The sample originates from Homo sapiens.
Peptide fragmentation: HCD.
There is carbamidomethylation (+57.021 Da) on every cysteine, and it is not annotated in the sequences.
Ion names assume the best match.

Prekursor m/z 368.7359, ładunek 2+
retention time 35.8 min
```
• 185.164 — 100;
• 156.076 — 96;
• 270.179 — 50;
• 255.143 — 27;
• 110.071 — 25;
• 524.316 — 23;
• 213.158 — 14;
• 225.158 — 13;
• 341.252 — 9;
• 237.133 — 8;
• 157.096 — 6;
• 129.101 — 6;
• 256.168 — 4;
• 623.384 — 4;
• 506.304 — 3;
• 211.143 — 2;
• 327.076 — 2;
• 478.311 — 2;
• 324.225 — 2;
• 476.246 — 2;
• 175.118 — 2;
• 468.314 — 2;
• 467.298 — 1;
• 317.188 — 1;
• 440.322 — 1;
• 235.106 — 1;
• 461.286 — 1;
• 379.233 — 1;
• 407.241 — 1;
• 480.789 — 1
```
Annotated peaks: a2 at 185.164, y1 at 156.076, b3 at 270.179, y2 at 255.143, immonium H at 110.071, y5 at 524.316, b2 at 213.158, y2-H2O at 237.133, int VG at 157.096, int VG-CO at 129.101, y6 at 623.384, y4 at 467.298
Candidate: LVGVLVH (65%) or LVGVIVH (30%)